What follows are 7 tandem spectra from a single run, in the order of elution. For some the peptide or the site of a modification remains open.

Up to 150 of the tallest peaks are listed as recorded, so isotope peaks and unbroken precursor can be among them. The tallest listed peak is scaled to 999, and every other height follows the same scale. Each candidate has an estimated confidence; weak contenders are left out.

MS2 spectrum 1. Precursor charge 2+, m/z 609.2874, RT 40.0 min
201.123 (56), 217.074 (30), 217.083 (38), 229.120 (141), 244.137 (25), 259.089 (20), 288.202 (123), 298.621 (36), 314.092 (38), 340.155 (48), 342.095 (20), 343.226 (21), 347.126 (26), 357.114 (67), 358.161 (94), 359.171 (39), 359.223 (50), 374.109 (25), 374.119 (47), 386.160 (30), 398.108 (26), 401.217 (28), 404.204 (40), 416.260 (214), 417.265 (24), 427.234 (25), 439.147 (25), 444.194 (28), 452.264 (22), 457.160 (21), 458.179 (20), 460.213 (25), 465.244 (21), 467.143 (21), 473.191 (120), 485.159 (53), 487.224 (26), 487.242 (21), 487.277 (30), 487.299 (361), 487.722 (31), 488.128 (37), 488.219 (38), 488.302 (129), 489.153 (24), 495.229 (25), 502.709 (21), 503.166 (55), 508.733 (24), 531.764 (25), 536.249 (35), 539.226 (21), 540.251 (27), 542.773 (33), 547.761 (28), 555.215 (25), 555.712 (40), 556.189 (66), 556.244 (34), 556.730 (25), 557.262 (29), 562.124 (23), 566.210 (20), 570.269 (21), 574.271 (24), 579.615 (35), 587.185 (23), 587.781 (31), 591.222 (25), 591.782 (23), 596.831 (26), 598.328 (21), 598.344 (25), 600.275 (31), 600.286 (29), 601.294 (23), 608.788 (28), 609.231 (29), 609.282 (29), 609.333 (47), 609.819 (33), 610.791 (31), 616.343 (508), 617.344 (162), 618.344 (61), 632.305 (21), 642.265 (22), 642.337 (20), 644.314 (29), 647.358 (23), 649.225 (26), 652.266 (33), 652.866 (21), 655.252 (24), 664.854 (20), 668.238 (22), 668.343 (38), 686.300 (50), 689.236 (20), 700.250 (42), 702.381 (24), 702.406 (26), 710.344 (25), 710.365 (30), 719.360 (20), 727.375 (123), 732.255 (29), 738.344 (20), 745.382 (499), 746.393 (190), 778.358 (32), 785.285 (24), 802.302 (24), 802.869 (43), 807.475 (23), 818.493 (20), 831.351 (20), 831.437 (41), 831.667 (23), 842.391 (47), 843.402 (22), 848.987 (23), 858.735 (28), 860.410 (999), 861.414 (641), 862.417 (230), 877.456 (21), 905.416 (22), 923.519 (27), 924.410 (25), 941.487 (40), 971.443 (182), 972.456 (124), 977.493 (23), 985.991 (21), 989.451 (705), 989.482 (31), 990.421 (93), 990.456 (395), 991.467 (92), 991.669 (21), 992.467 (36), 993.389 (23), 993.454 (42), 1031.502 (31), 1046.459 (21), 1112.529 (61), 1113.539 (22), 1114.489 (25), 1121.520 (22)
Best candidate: DLEDEEAQIR (confident)
Mods: none
Precursor error: +2.5 ppm
Bonds covered: 7 of 9
Precursor neutral mass: 1216.560 Da
Fragment annotation: y2 288.202 | y3 416.260 | y4 487.299 | y5 616.343 | y6 745.382 | y7 860.410 | y8 989.451 | y8++ 495.229 | b2 229.120 | b3 358.161 | b4 473.191 | b7 802.302 | y5-H2O 598.328 | y6-H2O 727.375 | y7-H2O 842.391 | y8-H2O 971.443 | y9-H2O++ 542.773 | b3-H2O 340.155 | a2 201.123 | parent-H2O++ 600.286 | parent++ 609.282 | int(EDE) 374.119 | y3 iso1 417.265 | y5 iso1 617.344 | y5 iso2 618.344 | y7-H2O iso1 843.402 | y7 iso1 861.414 | y7 iso2 862.417 | y8 iso1 990.456 | y8 iso2 991.467 | y8 iso3 992.467

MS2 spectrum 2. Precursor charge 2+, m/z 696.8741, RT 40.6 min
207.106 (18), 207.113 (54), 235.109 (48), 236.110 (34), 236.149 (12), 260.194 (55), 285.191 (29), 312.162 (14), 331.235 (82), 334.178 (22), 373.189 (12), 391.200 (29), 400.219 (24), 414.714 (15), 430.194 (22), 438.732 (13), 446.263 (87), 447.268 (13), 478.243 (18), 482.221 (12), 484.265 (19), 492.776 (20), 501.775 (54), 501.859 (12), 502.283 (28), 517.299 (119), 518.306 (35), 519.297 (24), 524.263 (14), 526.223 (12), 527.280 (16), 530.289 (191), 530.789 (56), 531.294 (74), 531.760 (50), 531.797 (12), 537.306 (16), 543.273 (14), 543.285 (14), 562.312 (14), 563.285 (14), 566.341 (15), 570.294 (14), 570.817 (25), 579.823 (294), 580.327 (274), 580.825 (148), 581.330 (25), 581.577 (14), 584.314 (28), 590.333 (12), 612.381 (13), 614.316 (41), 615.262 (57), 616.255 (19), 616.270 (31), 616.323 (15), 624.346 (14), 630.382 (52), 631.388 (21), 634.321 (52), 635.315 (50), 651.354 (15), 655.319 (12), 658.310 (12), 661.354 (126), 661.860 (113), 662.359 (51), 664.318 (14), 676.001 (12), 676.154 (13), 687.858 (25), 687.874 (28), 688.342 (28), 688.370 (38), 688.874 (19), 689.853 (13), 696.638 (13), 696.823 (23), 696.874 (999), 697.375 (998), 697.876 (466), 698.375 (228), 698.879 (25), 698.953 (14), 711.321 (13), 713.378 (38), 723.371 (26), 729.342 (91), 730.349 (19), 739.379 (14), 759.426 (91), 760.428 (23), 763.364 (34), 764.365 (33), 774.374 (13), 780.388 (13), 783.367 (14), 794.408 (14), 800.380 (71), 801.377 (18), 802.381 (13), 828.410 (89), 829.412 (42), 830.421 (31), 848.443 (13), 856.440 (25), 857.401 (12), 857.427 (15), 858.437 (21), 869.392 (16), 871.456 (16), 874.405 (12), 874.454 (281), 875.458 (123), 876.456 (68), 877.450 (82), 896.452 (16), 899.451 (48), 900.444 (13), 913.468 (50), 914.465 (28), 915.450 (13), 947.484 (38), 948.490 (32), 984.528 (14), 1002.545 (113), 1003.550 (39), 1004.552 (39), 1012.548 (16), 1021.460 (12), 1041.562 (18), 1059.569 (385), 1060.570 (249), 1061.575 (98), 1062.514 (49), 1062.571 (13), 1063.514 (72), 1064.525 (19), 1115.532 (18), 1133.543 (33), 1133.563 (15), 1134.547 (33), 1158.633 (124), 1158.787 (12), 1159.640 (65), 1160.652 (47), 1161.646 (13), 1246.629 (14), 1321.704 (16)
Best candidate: AYVGKDELADALK (confident)
Mods: none
Precursor error: +2.9 ppm
Bonds covered: 12 of 12
Precursor neutral mass: 1391.734 Da
Fragment annotation: y2 260.194 | y3 331.235 | y4 446.263 | y5 517.299 | y6 630.382 | y7 759.426 | y8 874.454 | y9 1002.545 | y9++ 501.775 | y10 1059.569 | y10++ 530.289 | y11 1158.633 | y11++ 579.823 | y12 1321.704 | y12++ 661.354 | b2 235.109 | b3 334.178 | b4 391.200 | b5 519.297 | b6 634.321 | b7 763.364 | b8++ 438.732 | b9 947.484 | b10 1062.514 | b10++ 531.760 | b11 1133.543 | b12 1246.629 | y8-H2O 856.440 | y8-NH3 857.427 | y9-H2O++ 492.776 | y10-H2O 1041.562 | y11-H2O++ 570.817 | b4-H2O 373.189 | b8-H2O 858.437 | b11-H2O 1115.532 | a2 207.113 | parent-H2O++ 687.874 | parent++ 696.874 | int(VGK) 285.191 | int(VGKD) 400.219 | int(GKDE) 430.194 | y4 iso1 447.268 | y5 iso1 518.306 | y10++ iso1 530.789 | y10++ iso2 531.294 | y10++ iso3 531.797 | y11++ iso1 580.327 | y11++ iso2 580.825 | y11++ iso3 581.330 | y6 iso1 631.388 | y12++ iso1 661.860 | y12++ iso2 662.359 | parent-H2O++ iso1 688.370 | parent-H2O++ iso2 688.874 | parent++ iso1 697.375 | parent++ iso2 697.876 | parent++ iso3 698.375 | y7 iso1 760.428 | b7 iso1 764.365 | y8 iso1 875.458 | y8 iso2 876.456 | b9 iso1 948.490 | y9 iso1 1003.550 | y9 iso2 1004.552 | y10 iso1 1060.570 | y10 iso2 1061.575 | y10 iso3 1062.571 | b11 iso1 1134.547 | y11 iso1 1159.640 | y11 iso2 1160.652 | y11 iso3 1161.646

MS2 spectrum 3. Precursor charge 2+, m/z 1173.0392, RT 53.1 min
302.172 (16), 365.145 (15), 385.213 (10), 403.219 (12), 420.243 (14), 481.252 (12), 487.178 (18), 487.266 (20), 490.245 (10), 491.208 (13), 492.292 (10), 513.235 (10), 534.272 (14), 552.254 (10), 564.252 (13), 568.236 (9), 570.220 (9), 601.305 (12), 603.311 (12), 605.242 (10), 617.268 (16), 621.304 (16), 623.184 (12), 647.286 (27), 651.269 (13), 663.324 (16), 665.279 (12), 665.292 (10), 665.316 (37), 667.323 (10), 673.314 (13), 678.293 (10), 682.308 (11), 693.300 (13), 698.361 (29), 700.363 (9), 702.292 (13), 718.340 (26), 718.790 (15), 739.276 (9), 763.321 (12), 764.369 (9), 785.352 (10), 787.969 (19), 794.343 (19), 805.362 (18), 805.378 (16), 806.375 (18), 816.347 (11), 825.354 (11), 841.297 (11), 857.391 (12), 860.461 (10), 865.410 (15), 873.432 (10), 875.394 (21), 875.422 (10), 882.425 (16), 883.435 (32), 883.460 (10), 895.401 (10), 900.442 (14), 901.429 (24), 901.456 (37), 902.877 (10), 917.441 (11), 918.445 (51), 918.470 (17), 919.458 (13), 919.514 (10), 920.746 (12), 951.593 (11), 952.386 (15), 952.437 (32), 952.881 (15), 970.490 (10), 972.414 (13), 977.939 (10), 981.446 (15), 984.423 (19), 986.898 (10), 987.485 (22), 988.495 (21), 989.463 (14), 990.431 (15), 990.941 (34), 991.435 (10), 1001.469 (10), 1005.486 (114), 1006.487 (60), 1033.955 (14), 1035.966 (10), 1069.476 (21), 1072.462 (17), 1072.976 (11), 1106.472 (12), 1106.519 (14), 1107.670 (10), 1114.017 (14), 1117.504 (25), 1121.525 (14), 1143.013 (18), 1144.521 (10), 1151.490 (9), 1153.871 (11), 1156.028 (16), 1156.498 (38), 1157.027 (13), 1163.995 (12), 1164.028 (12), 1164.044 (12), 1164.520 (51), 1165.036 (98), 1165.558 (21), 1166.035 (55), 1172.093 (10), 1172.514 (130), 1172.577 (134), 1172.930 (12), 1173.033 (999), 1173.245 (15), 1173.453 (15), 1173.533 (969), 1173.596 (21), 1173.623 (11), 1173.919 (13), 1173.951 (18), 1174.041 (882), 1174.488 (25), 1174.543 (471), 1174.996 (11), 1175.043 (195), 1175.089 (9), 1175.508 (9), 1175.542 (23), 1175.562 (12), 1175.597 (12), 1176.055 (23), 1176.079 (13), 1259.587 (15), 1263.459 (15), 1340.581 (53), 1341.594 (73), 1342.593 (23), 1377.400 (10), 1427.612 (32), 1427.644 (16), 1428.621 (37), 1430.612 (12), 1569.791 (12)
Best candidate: LSTTSNNSLSPSSSATEM(ox)DLMR (likely); LSTTSNNSLSPSSSATEMDLM(ox)R (unlikely)
The doubt is over which residue is modified.
Precursor neutral mass: 2344.064 Da
Fragment annotation (best match): y4 534.272 | y9 1069.476 | y10 1156.498 | y12 1340.581 | y13 1427.612 | b3 302.172 | b4 403.219 | b5 490.245 | b7 718.340 | b8 805.362 | b9 918.445 | b10 1005.486 | b4-H2O 385.213 | b9-H2O 900.442 | b9-NH3 901.429 | b10-H2O 987.485 | b13-NH3 1259.587 | parent-H2O++ 1164.028 | parent-NH3++ 1164.520 | parent++ 1173.033 | b10-H2O iso1 988.495 | b10 iso1 1006.487 | parent++ iso1 1173.533 | y12 iso1 1341.594 | y12 iso2 1342.593 | y13 iso1 1428.621

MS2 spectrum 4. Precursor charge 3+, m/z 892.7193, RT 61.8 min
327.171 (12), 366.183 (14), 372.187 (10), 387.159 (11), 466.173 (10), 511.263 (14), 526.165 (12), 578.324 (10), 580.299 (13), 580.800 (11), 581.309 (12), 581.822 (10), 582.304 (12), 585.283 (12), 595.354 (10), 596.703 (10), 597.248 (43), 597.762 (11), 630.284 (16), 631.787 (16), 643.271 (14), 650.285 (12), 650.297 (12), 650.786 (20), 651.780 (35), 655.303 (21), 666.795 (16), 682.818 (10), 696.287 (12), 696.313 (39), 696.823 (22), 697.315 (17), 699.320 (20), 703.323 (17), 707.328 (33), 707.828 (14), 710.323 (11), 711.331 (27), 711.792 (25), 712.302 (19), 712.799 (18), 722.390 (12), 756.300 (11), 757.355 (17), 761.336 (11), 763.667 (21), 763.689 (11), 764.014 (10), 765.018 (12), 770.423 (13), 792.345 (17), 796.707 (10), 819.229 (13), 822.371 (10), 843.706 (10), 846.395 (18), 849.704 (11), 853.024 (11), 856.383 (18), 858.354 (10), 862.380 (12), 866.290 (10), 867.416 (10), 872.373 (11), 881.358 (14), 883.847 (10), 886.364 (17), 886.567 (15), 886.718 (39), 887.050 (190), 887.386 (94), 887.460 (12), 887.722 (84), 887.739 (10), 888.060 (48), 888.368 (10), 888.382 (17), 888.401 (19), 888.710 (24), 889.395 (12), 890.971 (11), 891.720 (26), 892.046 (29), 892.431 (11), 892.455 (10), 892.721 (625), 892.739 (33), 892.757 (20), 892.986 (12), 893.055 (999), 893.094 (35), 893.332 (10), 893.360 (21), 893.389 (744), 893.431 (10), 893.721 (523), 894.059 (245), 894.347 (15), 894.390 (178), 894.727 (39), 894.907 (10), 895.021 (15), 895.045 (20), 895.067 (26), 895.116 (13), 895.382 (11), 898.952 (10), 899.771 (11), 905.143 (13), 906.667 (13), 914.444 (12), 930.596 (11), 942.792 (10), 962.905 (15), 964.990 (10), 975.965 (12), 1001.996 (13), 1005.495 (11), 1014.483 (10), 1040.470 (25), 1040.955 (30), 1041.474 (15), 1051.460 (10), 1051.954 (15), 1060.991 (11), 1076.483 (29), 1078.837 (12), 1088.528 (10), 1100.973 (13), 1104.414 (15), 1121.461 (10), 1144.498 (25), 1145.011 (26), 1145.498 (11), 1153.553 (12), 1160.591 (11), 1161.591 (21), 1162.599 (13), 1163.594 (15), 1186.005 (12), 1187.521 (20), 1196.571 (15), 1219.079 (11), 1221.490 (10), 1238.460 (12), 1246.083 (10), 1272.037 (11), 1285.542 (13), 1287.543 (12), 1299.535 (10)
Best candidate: EC(cam)VHALEQTWHPEC(cam)FLC(cam)TAC(cam)K (probable)
Mods: carbamidomethylation on C2, carbamidomethylation on C14, carbamidomethylation on C17 and carbamidomethylation on C20
Precursor error: -1.1 ppm
Bonds covered: 7 of 20
Precursor neutral mass: 2675.136 Da
Fragment annotation: y10 1285.542 | y10++ 643.271 | y11++ 711.792 | y16++ 1040.470 | y18++ 1144.498 | y20+++ 849.704 | b5 597.248 | b6 710.323 | b11++ 696.313 | b15++ 962.905 | b9-NH3 1051.460 | parent-H2O+++ 886.718 | parent-NH3+++ 887.050 | parent+++ 892.721 | parent-NH3+++ iso1 887.386 | parent-NH3+++ iso2 887.722 | parent-NH3+++ iso3 888.060

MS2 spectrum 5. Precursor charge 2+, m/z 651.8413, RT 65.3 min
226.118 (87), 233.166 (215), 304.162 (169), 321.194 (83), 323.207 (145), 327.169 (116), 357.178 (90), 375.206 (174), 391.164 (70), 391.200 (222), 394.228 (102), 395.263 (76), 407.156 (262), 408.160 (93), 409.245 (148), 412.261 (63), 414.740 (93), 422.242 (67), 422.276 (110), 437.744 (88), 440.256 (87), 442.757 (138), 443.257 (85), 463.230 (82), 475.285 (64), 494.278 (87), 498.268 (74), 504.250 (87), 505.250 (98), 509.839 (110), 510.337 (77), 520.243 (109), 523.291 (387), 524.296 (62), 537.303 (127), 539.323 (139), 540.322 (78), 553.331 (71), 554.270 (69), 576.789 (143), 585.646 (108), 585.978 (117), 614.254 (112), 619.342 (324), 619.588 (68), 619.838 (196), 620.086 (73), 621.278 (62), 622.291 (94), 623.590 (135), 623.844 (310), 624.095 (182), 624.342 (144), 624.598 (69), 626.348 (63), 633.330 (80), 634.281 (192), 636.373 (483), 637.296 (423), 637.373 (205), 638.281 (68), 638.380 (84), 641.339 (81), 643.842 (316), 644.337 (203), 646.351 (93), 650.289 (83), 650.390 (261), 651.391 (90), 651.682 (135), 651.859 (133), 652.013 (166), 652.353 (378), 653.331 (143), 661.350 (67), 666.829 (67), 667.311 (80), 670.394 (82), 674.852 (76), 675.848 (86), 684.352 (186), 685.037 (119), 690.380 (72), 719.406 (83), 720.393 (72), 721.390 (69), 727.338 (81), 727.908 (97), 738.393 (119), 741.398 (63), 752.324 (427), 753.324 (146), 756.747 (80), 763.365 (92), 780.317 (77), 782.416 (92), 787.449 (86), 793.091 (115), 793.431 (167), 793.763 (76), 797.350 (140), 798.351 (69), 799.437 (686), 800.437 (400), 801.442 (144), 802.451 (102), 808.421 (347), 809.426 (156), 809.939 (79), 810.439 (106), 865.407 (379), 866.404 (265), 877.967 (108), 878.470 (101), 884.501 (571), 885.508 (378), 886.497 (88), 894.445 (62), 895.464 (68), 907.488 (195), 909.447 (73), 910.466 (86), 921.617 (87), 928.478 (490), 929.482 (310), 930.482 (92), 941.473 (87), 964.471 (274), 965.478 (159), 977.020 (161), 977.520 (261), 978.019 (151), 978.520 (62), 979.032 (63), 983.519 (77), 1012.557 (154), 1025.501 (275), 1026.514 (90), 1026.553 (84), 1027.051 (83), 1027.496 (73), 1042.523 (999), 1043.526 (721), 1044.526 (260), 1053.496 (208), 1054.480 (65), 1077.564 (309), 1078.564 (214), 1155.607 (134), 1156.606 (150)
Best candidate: FLNEYLNYVK (confident)
Mods: none
Precursor error: +1.9 ppm
Bonds covered: 7 of 9
Precursor neutral mass: 1301.668 Da
Fragment annotation: y3 409.245 | y4 523.291 | y5 636.373 | y6 799.437 | y7 928.478 | y8 1042.523 | y9 1155.607 | b3 375.206 | b4 504.250 | b5 667.311 | b7 894.445 | y5-NH3 619.342 | y6-NH3 782.416 | y7-H2O 910.466 | y8-NH3 1025.501 | b6-NH3 763.365 | a2 233.166 | int(LNE) 357.178 | int(YLN) 391.200 | int(NEY) 407.156 | int(LNEY) 520.243 | int(NEY) iso1 408.160 | y4 iso1 524.296 | y5 iso1 637.373 | y5 iso2 638.380 | y6 iso1 800.437 | y6 iso2 801.442 | y6 iso3 802.451 | y7 iso1 929.482 | y7 iso2 930.482 | y8 iso1 1043.526 | y8 iso2 1044.526 | y9 iso1 1156.606

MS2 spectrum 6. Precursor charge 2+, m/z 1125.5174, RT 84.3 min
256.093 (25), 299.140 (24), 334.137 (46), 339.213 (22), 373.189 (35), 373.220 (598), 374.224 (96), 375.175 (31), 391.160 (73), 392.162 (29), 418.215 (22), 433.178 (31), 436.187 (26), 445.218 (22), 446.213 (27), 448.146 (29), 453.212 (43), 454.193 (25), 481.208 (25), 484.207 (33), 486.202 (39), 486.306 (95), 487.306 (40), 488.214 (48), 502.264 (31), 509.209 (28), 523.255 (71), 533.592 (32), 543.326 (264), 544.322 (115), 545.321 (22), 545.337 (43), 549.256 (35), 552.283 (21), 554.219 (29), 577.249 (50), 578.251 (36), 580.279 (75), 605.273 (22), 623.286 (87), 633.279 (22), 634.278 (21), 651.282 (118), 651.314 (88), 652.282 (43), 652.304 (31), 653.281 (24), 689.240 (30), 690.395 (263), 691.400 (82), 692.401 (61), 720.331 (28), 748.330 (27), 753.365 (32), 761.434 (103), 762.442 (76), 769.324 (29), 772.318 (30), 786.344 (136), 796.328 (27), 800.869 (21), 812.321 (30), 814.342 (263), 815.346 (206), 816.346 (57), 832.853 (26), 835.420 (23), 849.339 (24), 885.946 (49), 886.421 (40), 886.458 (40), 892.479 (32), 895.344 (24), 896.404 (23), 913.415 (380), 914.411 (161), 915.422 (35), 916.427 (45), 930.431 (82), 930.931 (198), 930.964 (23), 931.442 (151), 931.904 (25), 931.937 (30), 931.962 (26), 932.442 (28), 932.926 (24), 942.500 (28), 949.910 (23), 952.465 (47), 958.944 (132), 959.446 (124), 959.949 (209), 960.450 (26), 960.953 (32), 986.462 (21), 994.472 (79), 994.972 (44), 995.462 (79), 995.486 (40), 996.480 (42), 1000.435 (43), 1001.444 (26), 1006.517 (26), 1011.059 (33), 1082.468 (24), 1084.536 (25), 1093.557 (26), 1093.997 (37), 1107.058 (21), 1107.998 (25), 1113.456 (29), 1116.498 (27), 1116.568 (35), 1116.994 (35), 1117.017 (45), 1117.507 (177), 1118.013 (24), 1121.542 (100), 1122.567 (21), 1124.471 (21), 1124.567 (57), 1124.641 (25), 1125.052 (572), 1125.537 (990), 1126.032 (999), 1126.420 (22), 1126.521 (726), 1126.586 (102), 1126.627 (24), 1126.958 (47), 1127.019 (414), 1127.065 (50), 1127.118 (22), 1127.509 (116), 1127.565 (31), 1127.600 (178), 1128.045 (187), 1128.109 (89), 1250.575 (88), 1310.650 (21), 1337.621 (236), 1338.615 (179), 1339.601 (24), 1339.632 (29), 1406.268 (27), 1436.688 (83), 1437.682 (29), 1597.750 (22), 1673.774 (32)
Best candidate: DFAGPYYVSEDNMAFGLPTR (confident)
Mods: none
Precursor error: +4.6 ppm
Bonds covered: 16 of 19
Precursor neutral mass: 2249.020 Da
Fragment annotation: y3 373.220 | y4 486.306 | y5 543.326 | y6 690.395 | y7 761.434 | y8 892.479 | y9 1006.517 | y10 1121.542 | y11 1250.575 | y12 1337.621 | y13 1436.688 | y16++ 930.431 | y17++ 958.944 | y18++ 994.472 | b3 334.137 | b4 391.160 | b5 488.214 | b6 651.282 | b7 814.342 | b8 913.415 | b9 1000.435 | b6-H2O 633.279 | b7-H2O 796.328 | a6 623.286 | a7 786.344 | parent-H2O++ 1116.498 | parent-NH3++ 1117.017 | int(FAGP) 373.189 | int(GPYY) 481.208 | int(PYYV) 523.255 | y3 iso1 374.224 | b4 iso1 392.162 | y4 iso1 487.306 | b6 iso1 652.282 | b6 iso2 653.281 | y6 iso1 691.400 | y6 iso2 692.401 | y7 iso1 762.442 | b7 iso1 815.346 | b7 iso2 816.346 | b8 iso1 914.411 | b8 iso2 915.422 | y17++ iso1 959.446 | y17++ iso2 959.949 | y17++ iso3 960.450 | y18++ iso1 994.972 | b9 iso1 1001.444 | parent-H2O++ iso1 1116.994 | y12 iso1 1338.615 | y13 iso1 1437.682

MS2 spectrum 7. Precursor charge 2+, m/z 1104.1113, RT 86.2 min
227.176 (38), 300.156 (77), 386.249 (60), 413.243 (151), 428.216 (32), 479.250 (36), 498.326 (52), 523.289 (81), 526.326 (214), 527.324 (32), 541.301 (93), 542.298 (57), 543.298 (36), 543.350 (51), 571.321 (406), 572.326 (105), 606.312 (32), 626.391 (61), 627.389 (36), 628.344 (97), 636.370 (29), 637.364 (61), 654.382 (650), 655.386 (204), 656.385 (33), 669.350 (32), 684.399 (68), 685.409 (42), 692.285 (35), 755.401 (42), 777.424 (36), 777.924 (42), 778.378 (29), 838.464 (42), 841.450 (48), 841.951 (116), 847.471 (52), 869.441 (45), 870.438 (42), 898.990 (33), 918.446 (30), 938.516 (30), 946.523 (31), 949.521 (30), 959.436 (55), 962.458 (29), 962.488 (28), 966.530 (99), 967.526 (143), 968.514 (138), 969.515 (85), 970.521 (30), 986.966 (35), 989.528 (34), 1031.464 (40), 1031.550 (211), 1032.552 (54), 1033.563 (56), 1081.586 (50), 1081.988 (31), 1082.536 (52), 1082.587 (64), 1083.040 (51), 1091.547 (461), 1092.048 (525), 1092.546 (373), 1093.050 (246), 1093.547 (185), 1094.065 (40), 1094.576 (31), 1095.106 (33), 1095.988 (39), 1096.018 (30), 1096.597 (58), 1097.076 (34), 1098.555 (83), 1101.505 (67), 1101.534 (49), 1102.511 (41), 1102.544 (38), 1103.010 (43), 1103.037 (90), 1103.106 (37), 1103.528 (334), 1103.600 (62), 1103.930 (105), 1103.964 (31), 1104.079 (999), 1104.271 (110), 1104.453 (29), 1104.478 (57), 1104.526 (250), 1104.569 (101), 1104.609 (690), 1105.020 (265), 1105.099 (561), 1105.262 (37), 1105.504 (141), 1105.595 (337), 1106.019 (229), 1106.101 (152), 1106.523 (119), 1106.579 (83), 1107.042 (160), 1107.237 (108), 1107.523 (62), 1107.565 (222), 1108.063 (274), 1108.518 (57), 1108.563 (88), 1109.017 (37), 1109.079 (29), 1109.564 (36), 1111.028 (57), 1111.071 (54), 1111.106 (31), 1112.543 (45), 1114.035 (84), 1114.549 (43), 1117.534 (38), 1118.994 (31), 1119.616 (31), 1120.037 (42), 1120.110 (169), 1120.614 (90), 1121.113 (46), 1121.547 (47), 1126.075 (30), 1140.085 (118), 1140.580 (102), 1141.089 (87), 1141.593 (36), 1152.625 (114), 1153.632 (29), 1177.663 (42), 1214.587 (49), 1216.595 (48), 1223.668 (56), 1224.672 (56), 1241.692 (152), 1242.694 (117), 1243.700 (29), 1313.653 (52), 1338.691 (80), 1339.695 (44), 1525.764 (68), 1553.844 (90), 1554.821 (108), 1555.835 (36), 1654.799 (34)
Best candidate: LADILQPSQPLPSYLPEIGR (confident)
Mods: none
Precursor error: +3.7 ppm
Bonds covered: 10 of 19
Precursor neutral mass: 2206.208 Da
Fragment annotation: y5 571.321 | y6 684.399 | y7 847.471 | y9 1031.550 | y11 1241.692 | y14 1553.844 | y14++ 777.424 | y15++ 841.450 | b3 300.156 | b4 413.243 | b5 526.326 | b6 654.382 | b8 838.464 | b9 966.530 | y11-H2O 1223.668 | b6-H2O 636.370 | b6-NH3 637.364 | a6 626.391 | parent-H2O++ 1095.106 | int(PSQPL) 523.289 | y5 iso1 572.326 | a6 iso1 627.389 | b6 iso1 655.386 | b6 iso2 656.385 | y6 iso1 685.409 | y14++ iso1 777.924 | y9 iso1 1032.552 | y9 iso2 1033.563 | y11-H2O iso1 1224.672 | y11 iso1 1242.694 | y11 iso2 1243.700

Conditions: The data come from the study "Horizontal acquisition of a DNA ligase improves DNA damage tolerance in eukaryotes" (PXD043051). Sample from Adineta vaga. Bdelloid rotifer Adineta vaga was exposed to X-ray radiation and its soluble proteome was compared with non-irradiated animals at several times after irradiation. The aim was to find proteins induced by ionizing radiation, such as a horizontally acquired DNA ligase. The sample: material: whole animal soluble protein extract. The enzyme used for digestion was trypsin. Measurements were performed with timsTOF Pro as the instrument.